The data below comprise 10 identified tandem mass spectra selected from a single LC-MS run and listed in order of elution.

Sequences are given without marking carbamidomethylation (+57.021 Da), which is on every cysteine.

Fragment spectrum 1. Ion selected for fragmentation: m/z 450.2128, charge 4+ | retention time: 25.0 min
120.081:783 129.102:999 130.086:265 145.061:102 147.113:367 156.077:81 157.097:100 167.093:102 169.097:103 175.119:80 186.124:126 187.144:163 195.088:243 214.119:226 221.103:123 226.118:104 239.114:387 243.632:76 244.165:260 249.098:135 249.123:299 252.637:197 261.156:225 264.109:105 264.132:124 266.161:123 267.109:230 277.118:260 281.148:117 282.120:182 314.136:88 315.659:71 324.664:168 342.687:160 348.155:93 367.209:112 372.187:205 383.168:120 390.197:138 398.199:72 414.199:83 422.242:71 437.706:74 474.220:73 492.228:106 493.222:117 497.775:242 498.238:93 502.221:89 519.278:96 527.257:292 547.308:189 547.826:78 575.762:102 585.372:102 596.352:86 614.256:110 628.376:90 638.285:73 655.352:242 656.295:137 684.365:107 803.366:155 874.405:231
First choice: SGHTHKFEAFEHENK
Certainty: 99%
Assignments: 120.081 (Imm-F), 129.102 (y1-H2O), 130.086 (y1-NH3), 145.061 (b2), 147.113 (y1), 261.156 (y2), 264.109 (b3-H2O), 264.132 (y4++), 282.120 (b3), 315.659 (b6-H2O++), 324.664 (b6++), 348.155 (FEA internal), 367.209 (THK internal), 372.187 (y3-H2O), 383.168 (b4), 390.197 (y3), 398.199 (b7++), 414.199 (y13++++), 437.706 (y7++), 493.222 (y8-H2O++), 498.238 (b9++), 527.257 (y4), 575.762 (y9++), 638.285 (y5-H2O), 656.295 (y5), 803.366 (y6), 874.405 (y7)

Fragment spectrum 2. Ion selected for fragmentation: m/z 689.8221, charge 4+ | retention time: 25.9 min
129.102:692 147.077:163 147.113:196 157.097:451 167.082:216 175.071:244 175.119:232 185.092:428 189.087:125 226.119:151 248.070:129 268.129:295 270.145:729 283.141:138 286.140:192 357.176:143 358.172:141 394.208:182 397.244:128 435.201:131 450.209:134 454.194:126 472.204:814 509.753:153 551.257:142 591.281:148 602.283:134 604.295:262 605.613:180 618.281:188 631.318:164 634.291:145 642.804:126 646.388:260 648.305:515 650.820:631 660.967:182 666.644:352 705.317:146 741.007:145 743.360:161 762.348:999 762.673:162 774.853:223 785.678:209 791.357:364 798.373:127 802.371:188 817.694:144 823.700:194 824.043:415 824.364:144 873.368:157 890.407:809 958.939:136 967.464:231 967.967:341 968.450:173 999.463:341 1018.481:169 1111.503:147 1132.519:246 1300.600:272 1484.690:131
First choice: SSLPSTADPSHQTM(+15.99)PANKQNGSSNQR
Certainty: 99%
Assignments: 147.077 (a2), 175.071 (b2), 175.119 (y1), 268.129 (PST-H2O internal), 270.145 (b3-H2O), 283.141 (PAN internal), 286.140 (PST internal), 357.176 (PSTA internal), 450.209 (PSHQ internal), 472.204 (PSTAD internal), 509.753 (y9++), 551.257 (PSHQT internal), 591.281 (y5), 634.291 (y17+++), 648.305 (y6), 650.820 (y12++), 666.644 (y18+++), 762.348 (y7), 791.357 (y22+++), 890.407 (y8), 967.464 (y18-CH4SO++), 967.967 (y18-CH4SO++ iso1), 999.463 (y18++)

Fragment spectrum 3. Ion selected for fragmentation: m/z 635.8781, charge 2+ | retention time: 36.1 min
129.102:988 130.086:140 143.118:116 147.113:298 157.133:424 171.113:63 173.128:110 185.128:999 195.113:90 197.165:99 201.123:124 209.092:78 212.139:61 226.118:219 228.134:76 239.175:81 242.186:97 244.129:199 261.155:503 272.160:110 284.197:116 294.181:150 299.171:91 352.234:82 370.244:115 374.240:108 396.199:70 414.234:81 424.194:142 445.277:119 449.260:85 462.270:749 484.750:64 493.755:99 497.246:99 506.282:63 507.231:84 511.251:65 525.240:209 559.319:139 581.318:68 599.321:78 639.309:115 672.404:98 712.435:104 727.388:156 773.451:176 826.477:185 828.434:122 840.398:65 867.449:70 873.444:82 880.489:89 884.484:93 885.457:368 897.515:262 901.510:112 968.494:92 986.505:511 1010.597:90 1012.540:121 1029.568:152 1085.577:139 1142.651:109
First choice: KLQQTLNALNK
Certainty: 99%
Assignments: 129.102 (y1-H2O), 130.086 (y1-NH3), 147.113 (y1), 242.186 (b2), 244.129 (y2-NH3), 261.155 (y2), 299.171 (LNA internal), 352.234 (b3-H2O), 370.244 (b3), 374.240 (y3), 445.277 (y4), 449.260 (b8++), 506.282 (y9-H2O++), 559.319 (y5), 672.404 (y6), 712.435 (b6), 773.451 (y7), 826.477 (b7), 880.489 (b8-NH3), 884.484 (y8-NH3), 897.515 (b8), 901.510 (y8), 1010.597 (b9), 1012.540 (y9-NH3), 1029.568 (y9), 1142.651 (y10)

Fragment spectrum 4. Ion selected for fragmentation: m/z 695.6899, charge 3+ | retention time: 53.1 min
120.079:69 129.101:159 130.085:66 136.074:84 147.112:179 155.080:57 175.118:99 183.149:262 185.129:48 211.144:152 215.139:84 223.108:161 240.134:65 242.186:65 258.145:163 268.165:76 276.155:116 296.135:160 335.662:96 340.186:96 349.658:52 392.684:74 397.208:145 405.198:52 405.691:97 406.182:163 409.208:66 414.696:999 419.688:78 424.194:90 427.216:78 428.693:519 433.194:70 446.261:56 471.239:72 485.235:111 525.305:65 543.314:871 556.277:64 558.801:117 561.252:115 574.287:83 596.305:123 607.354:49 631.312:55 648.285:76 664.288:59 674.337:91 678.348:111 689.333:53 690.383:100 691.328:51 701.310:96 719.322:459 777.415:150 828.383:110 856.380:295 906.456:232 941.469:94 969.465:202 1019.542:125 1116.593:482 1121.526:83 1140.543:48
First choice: TGHHTNAHLPLESFPGIEK
Certainty: 99%
Assignments: 120.079 (Imm-F), 129.101 (y1-H2O), 130.085 (y1-NH3), 147.112 (y1), 155.080 (PG internal), 183.149 (LP-CO internal), 211.144 (LP internal), 258.145 (y2-H2O), 268.165 (PGI internal), 276.155 (y2), 296.135 (b3), 340.186 (PLE internal), 397.208 (PGIE internal), 405.198 (a4), 419.688 (b8-H2O++), 424.194 (HTNA internal), 427.216 (PLES internal), 428.693 (b8++), 433.194 (b4), 446.261 (y4), 485.235 (b9++), 525.305 (y5-H2O), 543.314 (y5), 558.801 (y10++), 574.287 (PLESF internal), 648.285 (b6), 689.333 (b13-H2O++), 690.383 (y6), 691.328 (a7), 701.310 (b7-H2O), 719.322 (b7), 777.415 (y7), 828.383 (a8), 856.380 (b8), 906.456 (y8), 941.469 (a9), 969.465 (b9), 1019.542 (y9), 1116.593 (y10)

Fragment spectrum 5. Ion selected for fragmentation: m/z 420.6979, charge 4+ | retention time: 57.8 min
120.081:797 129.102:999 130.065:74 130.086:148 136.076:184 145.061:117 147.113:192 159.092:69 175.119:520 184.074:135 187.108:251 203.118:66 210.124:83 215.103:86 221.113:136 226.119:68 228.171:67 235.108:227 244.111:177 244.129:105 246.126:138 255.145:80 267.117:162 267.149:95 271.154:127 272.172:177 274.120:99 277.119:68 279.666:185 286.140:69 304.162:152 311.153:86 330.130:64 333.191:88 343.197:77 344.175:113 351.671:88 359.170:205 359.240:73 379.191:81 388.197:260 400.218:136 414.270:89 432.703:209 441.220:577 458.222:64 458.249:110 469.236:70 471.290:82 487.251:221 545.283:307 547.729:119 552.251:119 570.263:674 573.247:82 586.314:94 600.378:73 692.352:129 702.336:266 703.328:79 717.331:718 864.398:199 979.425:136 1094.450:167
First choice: SGVKDVDDFFEHER
Certainty: 99%
Assignments: 120.081 (Imm-F), 145.061 (b2), 175.119 (y1), 187.108 (DV-CO internal), 215.103 (DV internal), 221.113 (y3++), 226.119 (b3-H2O), 228.171 (VK internal), 244.129 (b3), 277.119 (y4-NH3++), 304.162 (y2), 330.130 (DVD internal), 343.197 (VKD internal), 359.170 (y5++), 400.218 (GVKD internal), 432.703 (y6++), 441.220 (y3), 458.222 (KDVD internal), 469.236 (b5-H2O), 487.251 (b5), 547.729 (y8++), 552.251 (y4-H2O), 570.263 (y4), 586.314 (b6), 717.331 (y5), 864.398 (y6), 979.425 (y7), 1094.450 (y8)

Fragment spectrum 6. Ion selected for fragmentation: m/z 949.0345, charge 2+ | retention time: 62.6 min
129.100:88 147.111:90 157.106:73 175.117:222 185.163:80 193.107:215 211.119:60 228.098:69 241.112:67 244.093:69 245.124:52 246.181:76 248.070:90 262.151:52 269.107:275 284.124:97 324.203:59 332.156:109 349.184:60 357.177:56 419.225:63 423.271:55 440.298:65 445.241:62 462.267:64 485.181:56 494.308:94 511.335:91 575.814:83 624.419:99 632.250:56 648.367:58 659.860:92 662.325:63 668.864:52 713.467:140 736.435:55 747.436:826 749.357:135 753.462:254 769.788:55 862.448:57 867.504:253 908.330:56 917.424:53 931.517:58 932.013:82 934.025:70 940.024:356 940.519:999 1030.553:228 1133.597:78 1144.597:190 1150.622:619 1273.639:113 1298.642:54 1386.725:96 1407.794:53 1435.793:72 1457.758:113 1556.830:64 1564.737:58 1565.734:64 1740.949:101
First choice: RAIVAIENPADVSVISSR
Certainty: 99%
Assignments: 157.106 (y1-H2O), 175.117 (y1), 211.119 (b2-NH3), 244.093 (EN internal), 245.124 (y2-NH3), 262.151 (y2), 284.124 (PAD internal), 324.203 (b3-NH3), 332.156 (y3-NH3), 349.184 (y3), 357.177 (IEN internal), 423.271 (b4-NH3), 440.298 (b4), 445.241 (y4-NH3), 462.267 (y4), 494.308 (b5-NH3), 511.335 (b5), 575.814 (b11++), 624.419 (b6), 648.367 (y6), 659.860 (b13-H2O++), 668.864 (b13++), 736.435 (b7-NH3), 747.436 (y7), 753.462 (b7), 867.504 (b8), 940.024 (precursor-H2O++), 940.519 (precursor-NH3++), 1030.553 (y10), 1133.597 (b11-NH3), 1144.597 (y11), 1150.622 (b11), 1273.639 (y12), 1386.725 (y13), 1407.794 (a14), 1435.793 (b14), 1457.758 (y14), 1556.830 (y15), 1740.949 (y17)

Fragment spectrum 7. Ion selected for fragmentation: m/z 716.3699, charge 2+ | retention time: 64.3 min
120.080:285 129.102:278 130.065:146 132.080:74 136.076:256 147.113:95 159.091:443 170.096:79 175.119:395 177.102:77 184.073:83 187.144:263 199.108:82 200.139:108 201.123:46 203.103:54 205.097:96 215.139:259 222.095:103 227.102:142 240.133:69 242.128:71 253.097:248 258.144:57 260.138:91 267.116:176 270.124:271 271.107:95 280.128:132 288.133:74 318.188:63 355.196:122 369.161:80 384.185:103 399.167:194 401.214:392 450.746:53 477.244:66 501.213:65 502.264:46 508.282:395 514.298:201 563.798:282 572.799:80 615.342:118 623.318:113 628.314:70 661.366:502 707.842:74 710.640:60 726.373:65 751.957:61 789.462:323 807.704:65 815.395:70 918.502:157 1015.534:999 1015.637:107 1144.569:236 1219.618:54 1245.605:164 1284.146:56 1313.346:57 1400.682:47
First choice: WTEPEKFLPER
Certainty: 99%
Assignments: 120.080 (Imm-F), 159.091 (Imm-W), 175.119 (y1), 199.108 (EP-CO internal), 227.102 (EP internal), 240.133 (EK-H2O internal), 258.144 (EK internal), 260.138 (a2), 270.124 (b2-H2O), 288.133 (b2), 355.196 (PEK internal), 384.185 (y3-NH3), 399.167 (b3-H2O), 401.214 (y3), 450.746 (y7-H2O++), 502.264 (PEKF internal), 508.282 (y8++), 514.298 (y4), 563.798 (y9-H2O++), 572.799 (y9++), 661.366 (y5), 789.462 (y6), 918.502 (y7)

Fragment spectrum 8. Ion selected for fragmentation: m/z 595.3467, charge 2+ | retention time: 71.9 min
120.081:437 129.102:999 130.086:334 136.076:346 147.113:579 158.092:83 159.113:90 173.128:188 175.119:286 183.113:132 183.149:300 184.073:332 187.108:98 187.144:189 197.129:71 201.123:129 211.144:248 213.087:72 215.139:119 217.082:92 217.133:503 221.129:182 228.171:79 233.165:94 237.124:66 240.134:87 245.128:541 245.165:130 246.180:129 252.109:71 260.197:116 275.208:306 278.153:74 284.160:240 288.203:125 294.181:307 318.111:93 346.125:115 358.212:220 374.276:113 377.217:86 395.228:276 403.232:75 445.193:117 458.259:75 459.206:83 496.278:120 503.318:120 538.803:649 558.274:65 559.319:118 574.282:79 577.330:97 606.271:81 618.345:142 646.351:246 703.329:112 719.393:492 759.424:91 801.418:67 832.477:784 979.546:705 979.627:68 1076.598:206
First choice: LPFITDEVKK
Certainty: 99%
Assignments: 120.081 (Imm-F), 129.102 (y1-H2O), 130.086 (y1-NH3), 147.113 (y1), 183.149 (a2), 187.144 (IT-CO internal), 197.129 (IT-H2O internal), 211.144 (b2), 215.139 (IT internal), 217.082 (TD internal), 217.133 (PF-CO internal), 228.171 (VK internal), 245.128 (PF internal), 275.208 (y2), 346.125 (TDE internal), 358.212 (b3), 374.276 (y3), 445.193 (TDEV internal), 459.206 (ITDE internal), 503.318 (y4), 538.803 (y9++), 618.345 (y5), 703.329 (PFITDE internal), 719.393 (y6), 832.477 (y7), 979.546 (y8), 1076.598 (y9)

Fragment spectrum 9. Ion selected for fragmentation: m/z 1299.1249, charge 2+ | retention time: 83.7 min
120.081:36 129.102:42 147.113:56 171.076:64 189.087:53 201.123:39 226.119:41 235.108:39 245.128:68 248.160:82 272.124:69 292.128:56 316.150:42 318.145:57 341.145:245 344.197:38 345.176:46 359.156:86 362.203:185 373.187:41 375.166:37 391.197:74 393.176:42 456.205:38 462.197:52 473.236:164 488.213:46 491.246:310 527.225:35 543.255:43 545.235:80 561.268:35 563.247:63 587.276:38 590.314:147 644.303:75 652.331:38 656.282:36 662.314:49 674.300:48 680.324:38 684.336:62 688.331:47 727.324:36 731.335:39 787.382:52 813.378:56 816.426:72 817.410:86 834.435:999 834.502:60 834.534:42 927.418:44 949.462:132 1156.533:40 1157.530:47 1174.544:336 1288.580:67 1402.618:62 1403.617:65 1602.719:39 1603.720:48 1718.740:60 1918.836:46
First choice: TSTSFGVSIDSLNNPQDPFVENTK
Certainty: 90%
Assignments: 120.081 (Imm-F), 129.102 (y1-H2O), 147.113 (y1), 171.076 (b2-H2O), 189.087 (b2), 201.123 (SI internal), 226.119 (PQ internal), 235.108 (SF internal), 245.128 (PF internal), 248.160 (y2), 272.124 (b3-H2O), 292.128 (SFG internal), 316.150 (SID internal), 341.145 (PQD internal), 344.197 (PFV internal), 345.176 (y3-NH3), 359.156 (b4-H2O), 362.203 (y3), 391.197 (SFGV internal), 393.176 (TSFG internal), 473.236 (y4-H2O), 488.213 (QDPF internal), 491.246 (y4), 563.247 (b6-H2O), 590.314 (y5), 652.331 (a7), 662.314 (b7-H2O), 680.324 (b7), 684.336 (PQDPFV internal), 688.331 (PFVENT internal), 816.426 (y7-H2O), 817.410 (y7-NH3), 834.435 (y7), 949.462 (y8)

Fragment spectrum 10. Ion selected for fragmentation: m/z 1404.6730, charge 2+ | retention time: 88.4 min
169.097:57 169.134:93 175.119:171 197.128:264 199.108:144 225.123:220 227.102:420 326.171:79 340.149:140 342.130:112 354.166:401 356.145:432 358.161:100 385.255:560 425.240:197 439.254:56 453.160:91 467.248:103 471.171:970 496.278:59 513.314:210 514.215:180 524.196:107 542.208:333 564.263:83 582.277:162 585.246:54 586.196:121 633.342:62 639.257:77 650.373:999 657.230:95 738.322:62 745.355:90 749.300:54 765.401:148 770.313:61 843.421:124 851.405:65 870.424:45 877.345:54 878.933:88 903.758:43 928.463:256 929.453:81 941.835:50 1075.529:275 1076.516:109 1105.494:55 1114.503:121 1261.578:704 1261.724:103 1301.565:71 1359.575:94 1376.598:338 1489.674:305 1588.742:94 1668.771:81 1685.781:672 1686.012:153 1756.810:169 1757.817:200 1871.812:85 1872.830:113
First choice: (-17.03)-QLELDPEEDAPVLDWFYDHQPLR
Certainty: 99%
Assignments: 175.119 (y1), 197.128 (a2), 225.123 (b2), 326.171 (a3), 340.149 (ELD-H2O internal), 342.130 (DPE internal), 354.166 (b3), 356.145 (PEE internal), 358.161 (ELD internal), 385.255 (y3), 425.240 (PVLD internal), 439.254 (a4), 467.248 (b4), 471.171 (DPEE internal), 513.314 (y4), 542.208 (PEEDA internal), 564.263 (b5-H2O), 582.277 (b5), 633.342 (y5-NH3), 639.257 (PEEDAP internal), 650.373 (y5), 765.401 (y6), 843.421 (y13++), 870.424 (y14-NH3++), 928.463 (y7), 1075.529 (y8)

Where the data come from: Taxonomy: Homo sapiens. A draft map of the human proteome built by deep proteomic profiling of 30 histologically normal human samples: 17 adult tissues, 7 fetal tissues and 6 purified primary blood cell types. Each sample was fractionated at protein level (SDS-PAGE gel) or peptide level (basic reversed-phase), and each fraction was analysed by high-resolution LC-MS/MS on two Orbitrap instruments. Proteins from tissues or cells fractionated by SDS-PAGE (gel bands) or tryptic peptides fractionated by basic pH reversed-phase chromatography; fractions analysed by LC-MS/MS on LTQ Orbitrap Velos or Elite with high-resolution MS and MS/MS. The sample: clinical group: histologically normal; time: fetal; material: liver; extract: basic reversed-phase peptide fractionation; method: basic reversed-phase fractionation, LTQ Orbitrap Elite; fraction: 17. Frag. method: HCD.